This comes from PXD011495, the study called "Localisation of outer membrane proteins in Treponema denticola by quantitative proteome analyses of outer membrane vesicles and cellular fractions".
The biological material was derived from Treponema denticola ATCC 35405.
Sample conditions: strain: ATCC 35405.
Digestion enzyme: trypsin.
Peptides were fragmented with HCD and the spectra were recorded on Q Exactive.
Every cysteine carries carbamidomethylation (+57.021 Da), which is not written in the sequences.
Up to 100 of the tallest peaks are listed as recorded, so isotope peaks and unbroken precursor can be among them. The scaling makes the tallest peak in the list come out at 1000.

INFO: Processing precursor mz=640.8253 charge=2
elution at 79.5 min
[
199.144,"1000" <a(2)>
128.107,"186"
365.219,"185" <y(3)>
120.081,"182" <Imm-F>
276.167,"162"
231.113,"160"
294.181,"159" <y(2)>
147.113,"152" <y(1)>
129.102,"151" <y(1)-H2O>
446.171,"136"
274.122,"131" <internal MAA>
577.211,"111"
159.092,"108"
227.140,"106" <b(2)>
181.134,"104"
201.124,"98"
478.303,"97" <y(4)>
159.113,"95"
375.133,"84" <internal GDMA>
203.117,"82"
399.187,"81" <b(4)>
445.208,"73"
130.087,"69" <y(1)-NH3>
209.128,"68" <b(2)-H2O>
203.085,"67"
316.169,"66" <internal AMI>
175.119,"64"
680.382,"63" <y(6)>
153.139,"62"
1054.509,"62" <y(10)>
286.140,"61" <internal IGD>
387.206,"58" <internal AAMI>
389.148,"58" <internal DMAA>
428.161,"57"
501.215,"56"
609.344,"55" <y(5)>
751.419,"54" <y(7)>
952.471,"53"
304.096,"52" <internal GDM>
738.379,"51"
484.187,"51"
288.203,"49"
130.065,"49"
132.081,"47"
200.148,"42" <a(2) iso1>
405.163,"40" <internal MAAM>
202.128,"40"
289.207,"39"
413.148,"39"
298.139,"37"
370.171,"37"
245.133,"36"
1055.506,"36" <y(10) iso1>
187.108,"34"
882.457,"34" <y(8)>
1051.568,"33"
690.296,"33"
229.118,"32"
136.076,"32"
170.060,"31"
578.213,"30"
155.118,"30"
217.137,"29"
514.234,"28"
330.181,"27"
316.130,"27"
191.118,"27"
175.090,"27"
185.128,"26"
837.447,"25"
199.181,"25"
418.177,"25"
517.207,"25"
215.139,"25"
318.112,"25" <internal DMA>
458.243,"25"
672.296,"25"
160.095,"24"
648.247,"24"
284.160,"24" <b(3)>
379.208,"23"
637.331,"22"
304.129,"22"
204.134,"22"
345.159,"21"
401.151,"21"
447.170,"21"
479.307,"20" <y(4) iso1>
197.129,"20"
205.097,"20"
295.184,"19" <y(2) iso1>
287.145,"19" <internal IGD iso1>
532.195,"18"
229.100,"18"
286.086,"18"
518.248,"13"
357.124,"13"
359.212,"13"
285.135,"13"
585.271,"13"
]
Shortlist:
* (ac)-AIGDMAAMIAFK (prob. 85%)
Mods: acetylation on the N-terminus | Calculated mass: 1279.6305 Da | Precursor error: +4.4 ppm | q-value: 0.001 | Neutral mass: 1279.636 Da